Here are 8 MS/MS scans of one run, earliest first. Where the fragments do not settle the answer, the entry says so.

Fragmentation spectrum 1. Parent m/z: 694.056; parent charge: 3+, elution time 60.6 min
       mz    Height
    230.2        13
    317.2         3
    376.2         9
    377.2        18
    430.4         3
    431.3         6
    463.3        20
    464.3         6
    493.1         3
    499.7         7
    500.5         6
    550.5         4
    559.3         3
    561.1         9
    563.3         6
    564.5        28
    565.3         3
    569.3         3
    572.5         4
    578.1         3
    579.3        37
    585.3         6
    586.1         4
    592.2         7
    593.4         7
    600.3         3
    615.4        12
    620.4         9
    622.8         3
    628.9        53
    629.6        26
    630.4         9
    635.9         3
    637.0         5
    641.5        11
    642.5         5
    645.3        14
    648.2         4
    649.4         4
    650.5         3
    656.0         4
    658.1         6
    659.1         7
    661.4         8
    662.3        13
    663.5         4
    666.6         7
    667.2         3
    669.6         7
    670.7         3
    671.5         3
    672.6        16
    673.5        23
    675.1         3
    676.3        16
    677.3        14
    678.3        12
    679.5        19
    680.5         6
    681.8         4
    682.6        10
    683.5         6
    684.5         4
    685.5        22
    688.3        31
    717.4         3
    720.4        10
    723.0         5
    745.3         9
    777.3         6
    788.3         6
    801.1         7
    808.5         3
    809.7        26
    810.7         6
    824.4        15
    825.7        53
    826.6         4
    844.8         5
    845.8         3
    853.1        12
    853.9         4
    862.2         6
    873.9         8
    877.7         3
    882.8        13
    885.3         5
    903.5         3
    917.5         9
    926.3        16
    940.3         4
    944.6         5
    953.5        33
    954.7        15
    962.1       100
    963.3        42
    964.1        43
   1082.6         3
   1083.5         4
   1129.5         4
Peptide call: (+229.16)-SNPIK(+229.16)EEMTESK(+229.16) 0.99
Modified residues: a TMT 6/10/11-plex tag on the N-terminus, a TMT 6/10/11-plex tag on K5 and a TMT 6/10/11-plex tag on K12
Molecular formula: C81[13C]12H157N18[15N]3O29S
From protein: U2 snRNP-associated SURP motif-containing protein (U2SURP, O15042)
Taxon: Homo sapiens
Fragment matches: 628.9 b7²⁺, 825.7 y10²⁺, 953.5 y6, 688.3 prec-H2O³⁺, 564.5 b6²⁺, 809.7 b10²⁺, 685.5 b8-H2O²⁺, 463.3 y2, 824.4 y5, 882.8 y11²⁺, 853.1 b11²⁺, 641.5 b4, 720.4 y8²⁺, 376.2 y1, 745.3 b9²⁺, 592.2 y3, 431.3 b2, 464.3 y2 M+1, 642.5 b4 M+1, 1082.6 y7, 317.2 b1

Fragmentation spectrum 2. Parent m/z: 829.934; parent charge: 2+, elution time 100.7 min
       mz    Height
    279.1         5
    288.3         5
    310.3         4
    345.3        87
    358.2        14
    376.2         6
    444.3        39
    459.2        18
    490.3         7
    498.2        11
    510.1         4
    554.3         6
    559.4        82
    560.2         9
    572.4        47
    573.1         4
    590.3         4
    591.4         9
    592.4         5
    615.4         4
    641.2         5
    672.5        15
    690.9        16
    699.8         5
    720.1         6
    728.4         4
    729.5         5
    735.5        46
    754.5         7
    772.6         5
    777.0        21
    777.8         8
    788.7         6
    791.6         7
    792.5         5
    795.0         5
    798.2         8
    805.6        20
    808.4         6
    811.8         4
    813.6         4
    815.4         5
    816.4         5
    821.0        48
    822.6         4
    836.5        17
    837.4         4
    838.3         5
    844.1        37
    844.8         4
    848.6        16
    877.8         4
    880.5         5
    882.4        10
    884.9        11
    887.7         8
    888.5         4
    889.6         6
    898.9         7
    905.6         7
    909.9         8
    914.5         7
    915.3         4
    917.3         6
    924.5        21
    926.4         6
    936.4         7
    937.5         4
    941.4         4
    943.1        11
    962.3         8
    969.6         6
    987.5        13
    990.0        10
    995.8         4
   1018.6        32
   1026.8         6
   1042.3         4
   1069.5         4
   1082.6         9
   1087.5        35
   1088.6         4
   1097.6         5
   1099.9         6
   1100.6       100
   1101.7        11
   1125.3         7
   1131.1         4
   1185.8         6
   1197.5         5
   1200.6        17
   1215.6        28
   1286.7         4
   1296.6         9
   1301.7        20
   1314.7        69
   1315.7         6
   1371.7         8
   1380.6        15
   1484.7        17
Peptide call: (+229.16)-QTLYTC(+47.98)LDVGLR 0.90
Modified residues: a TMT 6/10/11-plex tag on the N-terminus and trioxidation on C6
Molecular formula: C68[13C]4H120N17[15N]O24S
From protein: Valine--tRNA ligase (VARS1, P26640)
Taxon: Homo sapiens
Fragment matches: 1100.6 b7, 345.3 y3, 559.4 y5, 1314.7 b9, 821.0 prec-H2O²⁺, 572.4 b3, 735.5 b4, 444.3 y4, 1087.5 y9, 1215.6 b8, 924.5 y8, 1301.7 y11, 459.2 b2, 1484.7 b11, 1200.6 y10, 836.5 b5, 672.5 y6, 358.2 b1, 987.5 b6, 1101.7 b7 M+1, 1082.6 b7-H2O, 1296.6 b9-H2O, 560.2 y5 M+1, 1371.7 b10, 1315.7 b9 M+1, 288.3 y2, 1197.5 b8-H2O, 837.4 b5 M+1, 1088.6 y9 M+1, 1286.7 a9, 1069.5 y9-H2O

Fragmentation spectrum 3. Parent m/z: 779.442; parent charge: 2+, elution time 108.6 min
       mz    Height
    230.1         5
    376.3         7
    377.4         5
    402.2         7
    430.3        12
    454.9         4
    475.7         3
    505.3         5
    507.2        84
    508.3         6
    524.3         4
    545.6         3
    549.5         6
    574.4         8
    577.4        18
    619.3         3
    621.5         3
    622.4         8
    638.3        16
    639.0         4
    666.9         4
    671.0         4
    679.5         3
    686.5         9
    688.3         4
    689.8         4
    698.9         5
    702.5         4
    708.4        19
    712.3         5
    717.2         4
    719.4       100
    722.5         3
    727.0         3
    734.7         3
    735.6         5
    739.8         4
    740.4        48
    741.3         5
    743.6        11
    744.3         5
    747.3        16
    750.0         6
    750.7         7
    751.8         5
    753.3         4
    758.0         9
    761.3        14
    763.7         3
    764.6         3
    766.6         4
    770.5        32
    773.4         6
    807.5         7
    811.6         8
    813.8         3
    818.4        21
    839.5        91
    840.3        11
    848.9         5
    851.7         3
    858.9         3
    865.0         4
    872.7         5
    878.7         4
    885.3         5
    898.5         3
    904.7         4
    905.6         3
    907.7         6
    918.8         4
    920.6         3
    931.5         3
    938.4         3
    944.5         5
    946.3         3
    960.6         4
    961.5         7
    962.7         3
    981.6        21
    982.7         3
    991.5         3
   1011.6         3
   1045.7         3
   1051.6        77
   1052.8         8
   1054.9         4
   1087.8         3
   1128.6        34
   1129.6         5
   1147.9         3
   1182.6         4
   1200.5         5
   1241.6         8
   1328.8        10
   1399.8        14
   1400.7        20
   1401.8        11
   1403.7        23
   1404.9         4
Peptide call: (+229.16)-SIFYVPDMK(+229.16) 0.99
Modified residues: a TMT 6/10/11-plex tag on the N-terminus and a TMT 6/10/11-plex tag on K9
Molecular formula: C68[13C]8H118N12[15N]2O18S
From protein: Heat shock protein 75 kDa, mitochondrial (TRAP1, Q12931)
Taxon: Homo sapiens
Fragment matches: 719.4 y4, 839.5 b5, 507.2 y2, 1051.6 b7, 740.4 b4, 1128.6 y7, 770.5 prec-H2O²⁺, 981.6 y6, 818.4 y5, 577.4 b3, 430.3 b2, 840.3 b5 M+1, 1241.6 y8, 1052.8 b7 M+1, 622.4 y3, 376.3 y1, 508.3 y2 M+1, 741.3 b4 M+1, 1129.6 y7 M+1, 1182.6 b8, 702.5 y4-NH3, 722.5 b4-H2O, 982.7 y6 M+1

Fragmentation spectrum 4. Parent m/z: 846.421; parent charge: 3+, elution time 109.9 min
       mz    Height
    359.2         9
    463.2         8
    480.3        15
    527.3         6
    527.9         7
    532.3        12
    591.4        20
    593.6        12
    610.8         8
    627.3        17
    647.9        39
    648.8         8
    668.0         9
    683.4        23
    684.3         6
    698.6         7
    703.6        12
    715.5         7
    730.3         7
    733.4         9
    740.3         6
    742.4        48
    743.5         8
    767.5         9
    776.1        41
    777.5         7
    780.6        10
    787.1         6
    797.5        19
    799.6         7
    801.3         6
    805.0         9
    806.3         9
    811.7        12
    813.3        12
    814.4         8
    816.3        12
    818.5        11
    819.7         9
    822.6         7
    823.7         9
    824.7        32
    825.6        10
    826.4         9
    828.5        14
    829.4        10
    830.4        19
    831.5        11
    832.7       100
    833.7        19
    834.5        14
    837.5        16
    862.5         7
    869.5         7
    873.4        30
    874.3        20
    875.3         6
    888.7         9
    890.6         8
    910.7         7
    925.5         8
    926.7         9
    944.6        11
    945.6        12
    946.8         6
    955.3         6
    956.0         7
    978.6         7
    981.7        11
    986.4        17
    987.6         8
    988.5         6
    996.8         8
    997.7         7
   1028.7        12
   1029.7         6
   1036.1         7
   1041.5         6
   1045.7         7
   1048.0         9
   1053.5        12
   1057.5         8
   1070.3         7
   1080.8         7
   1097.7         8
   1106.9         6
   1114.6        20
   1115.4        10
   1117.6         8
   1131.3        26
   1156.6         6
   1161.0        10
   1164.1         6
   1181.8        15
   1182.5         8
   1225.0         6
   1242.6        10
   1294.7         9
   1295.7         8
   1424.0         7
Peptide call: (+229.16)-EPQVNQQQLQQLMDM(+15.99)GFTR with an M+1 precursor 0.99
Modified residues: a TMT 6/10/11-plex tag on the N-terminus and oxidation on M15
Molecular formula: C104[13C]4H175N30[15N]O35S2
From protein: E3 ubiquitin-protein ligase HUWE1 (HUWE1, Q7Z6Z7)
Taxon: Homo sapiens
Fragment matches: 832.7 b12²⁺, 742.4 y6, 776.1 b11²⁺, 647.9 b9²⁺, 873.4 y7, 1131.3 b17²⁺, 683.4 b4, 874.3 y7 M+1, 1114.6 y9, 797.5 b5 or y13-H2O²⁺, 986.4 y8, 627.3 y5, 480.3 y4, 1181.8 b18²⁺, 1053.5 b7, 1115.4 y9 M+1, 1242.6 y10, 823.7 b12-H2O²⁺, 359.2 b1, 1294.7 b9, 987.6 y8 M+1, 1295.7 b9 M+1, 743.5 y6 M+1, 1057.5 b16²⁺, 925.5 b6, 684.3 b4 M+1

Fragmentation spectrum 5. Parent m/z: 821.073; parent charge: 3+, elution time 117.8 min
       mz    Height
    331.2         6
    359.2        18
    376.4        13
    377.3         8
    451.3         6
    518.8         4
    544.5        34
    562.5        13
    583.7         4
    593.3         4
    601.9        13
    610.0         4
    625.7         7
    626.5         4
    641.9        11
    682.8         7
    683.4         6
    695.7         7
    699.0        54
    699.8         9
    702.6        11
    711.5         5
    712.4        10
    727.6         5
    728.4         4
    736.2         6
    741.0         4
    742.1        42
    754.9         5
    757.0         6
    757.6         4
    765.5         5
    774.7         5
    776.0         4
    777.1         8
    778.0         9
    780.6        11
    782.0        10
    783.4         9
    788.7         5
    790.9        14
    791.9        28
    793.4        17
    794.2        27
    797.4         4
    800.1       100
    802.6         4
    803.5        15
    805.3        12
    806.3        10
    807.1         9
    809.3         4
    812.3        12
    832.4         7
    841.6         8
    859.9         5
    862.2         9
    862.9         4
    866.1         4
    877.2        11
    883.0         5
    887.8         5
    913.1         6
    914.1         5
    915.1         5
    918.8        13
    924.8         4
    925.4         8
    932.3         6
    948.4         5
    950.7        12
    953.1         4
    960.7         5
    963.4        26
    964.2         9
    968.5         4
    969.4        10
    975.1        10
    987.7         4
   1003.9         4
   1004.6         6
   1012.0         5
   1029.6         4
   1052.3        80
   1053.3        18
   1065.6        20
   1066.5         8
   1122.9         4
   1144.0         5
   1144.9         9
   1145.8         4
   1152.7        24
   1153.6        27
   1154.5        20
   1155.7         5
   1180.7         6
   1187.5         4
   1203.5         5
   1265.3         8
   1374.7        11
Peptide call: unknown

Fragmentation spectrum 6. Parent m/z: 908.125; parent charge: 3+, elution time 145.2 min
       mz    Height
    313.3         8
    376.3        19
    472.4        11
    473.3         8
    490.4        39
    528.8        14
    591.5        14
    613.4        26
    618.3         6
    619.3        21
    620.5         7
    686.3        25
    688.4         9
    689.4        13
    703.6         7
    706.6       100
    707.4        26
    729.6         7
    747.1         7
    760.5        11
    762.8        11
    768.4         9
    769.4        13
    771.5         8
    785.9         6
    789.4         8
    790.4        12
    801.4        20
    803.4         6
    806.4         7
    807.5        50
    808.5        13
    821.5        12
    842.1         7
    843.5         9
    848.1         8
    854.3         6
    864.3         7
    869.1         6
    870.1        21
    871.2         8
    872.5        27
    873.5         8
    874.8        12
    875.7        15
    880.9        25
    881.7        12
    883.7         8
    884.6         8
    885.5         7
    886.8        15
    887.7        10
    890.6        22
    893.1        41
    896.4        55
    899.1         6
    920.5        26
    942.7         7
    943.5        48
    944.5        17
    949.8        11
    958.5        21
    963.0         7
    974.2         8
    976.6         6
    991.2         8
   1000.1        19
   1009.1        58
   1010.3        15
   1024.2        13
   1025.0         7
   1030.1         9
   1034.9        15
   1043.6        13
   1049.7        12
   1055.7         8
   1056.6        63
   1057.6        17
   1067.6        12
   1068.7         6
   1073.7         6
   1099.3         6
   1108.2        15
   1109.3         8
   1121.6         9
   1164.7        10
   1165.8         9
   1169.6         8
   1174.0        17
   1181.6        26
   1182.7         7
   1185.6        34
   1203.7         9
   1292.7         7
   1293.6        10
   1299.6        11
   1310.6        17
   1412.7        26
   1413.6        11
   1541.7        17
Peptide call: (+229.16)-NNN(+0.98)IDAAIENIENM(+15.99)LTSENK(+229.16) 0.35 or (+229.16)-NN(+0.98)NIDAAIENIENM(+15.99)LTSENK(+229.16) 0.35 or (+229.16)-N(+0.98)NNIDAAIENIENM(+15.99)LTSENK(+229.16) 0.25
The site of the modification is ambiguous.
From protein: Leucine-rich PPR motif-containing protein, mitochondrial (LRPPRC, P42704)
Taxon: Homo sapiens
Fragment matches, assuming the first: 706.6 b11²⁺ or y4, 1056.6 b8, 1009.1 b16²⁺, 807.5 y5, 943.5 b7, 893.1 b14-H2O²⁺, 490.4 y2, 1185.6 b9, 872.5 b6, 1412.7 b11, 920.5 y6, 1181.6 y8, 686.3 b4, 890.6 y13²⁺, 958.5 b15²⁺, 619.3 y3, 801.4 b5, 1000.1 b16-H2O²⁺, 376.3 y1, 1057.6 b8 M+1, 1541.7 b12, 1174.0 b19²⁺, 944.5 b7 M+1, 1310.6 y9, 1108.2 b18-H2O²⁺, 591.5 y8²⁺, 808.5 y5 M+1, 769.4 y11²⁺, 1043.6 b17-H2O²⁺, 790.4 y5-NH3, 1067.6 y7, 1413.6 b11 M+1, 1299.6 b10, 760.5 y11-H2O²⁺, 472.4 y2-H2O or b7²⁺, 1293.6 y9-NH3, 688.4 y4-H2O, 789.4 y5-H2O, 873.5 b6 M+1, 771.5 b12²⁺, 1292.7 y9-H2O, 620.5 y3 M+1, 1182.7 y8 M+1, 854.3 b6-H2O, 1068.7 y7 M+1

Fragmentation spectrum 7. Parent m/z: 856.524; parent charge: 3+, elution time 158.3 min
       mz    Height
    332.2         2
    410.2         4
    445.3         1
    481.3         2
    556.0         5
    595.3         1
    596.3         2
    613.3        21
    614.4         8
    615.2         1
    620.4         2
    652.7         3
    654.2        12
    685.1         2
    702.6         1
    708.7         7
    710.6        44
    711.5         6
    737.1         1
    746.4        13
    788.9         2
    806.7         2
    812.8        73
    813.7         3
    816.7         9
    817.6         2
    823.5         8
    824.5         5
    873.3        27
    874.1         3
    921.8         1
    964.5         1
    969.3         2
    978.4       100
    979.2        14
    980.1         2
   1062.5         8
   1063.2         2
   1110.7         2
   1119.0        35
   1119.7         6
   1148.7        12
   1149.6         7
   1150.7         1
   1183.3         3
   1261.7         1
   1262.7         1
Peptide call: (+229.16)-K(+229.16)VPDVLPVLPDLPLPAIQAN 0.90
Modified residues: a TMT 6/10/11-plex tag on the N-terminus and a TMT 6/10/11-plex tag on K1
Molecular formula: C115[13C]8H205N25[15N]2O31
From protein: Elongin-A (ELOA, Q14241)
Taxon: Homo sapiens
Fragment matches: 978.4 b14²⁺, 710.6 b9²⁺, 1119.0 b17²⁺, 873.3 b12²⁺, 613.3 y6, 654.2 b8²⁺, 1148.7 y11, 816.7 b11²⁺, 823.5 y8, 1062.5 b16²⁺, 614.4 y6 M+1, 1149.6 y11 M+1, 824.5 y8 M+1, 556.0 b6²⁺, 332.2 y3, 1261.7 y12, 1262.7 y12 M+1

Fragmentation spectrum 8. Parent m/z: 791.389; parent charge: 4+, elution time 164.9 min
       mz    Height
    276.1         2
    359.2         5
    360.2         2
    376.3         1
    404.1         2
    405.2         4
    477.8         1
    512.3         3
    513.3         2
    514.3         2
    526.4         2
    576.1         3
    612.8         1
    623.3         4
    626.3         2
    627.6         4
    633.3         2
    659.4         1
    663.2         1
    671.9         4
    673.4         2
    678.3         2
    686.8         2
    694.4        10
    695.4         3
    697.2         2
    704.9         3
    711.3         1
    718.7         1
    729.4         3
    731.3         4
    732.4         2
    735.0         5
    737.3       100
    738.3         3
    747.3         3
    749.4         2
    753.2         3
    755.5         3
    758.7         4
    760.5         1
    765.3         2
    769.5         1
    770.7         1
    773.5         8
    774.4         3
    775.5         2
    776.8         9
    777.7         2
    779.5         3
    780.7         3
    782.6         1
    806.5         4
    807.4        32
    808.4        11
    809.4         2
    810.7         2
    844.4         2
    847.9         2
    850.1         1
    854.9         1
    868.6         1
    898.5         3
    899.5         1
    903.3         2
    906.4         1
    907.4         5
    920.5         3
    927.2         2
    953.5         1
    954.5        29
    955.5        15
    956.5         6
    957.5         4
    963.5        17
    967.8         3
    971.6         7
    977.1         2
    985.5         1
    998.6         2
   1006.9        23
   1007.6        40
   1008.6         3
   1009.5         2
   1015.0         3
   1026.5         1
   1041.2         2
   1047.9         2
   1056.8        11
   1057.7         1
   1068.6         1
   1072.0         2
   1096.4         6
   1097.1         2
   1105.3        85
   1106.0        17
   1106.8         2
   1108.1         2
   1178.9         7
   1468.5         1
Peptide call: (+229.16)-DYDALFPVAEDISLLQQASSVLDETR + a calcium ion in place of two protons (+37.947 Da) (site open) 0.90
From protein: Activating signal cointegrator 1 complex subunit 2 (ASCC2, Q9H1I8)
Taxon: Homo sapiens
Fragment matches: 1105.3 y20²⁺, 807.4 b5, 954.5 b6, 1006.9 y18²⁺, 955.5 b6 M+1, 808.4 b5 M+1, 1056.8 y19²⁺, 694.4 b4, 971.6 y17²⁺, 623.3 b3, 405.2 y3, 695.4 b4 M+1, 633.3 y5

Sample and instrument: The sample comes from Homo sapiens. Conditions of this sample: fraction: 2. Protease for the digest: trypsin. Fragmentation was carried out by CID, with Orbitrap Fusion Lumos as the instrument. Expect fragment mass errors of up to 0.5 m/z.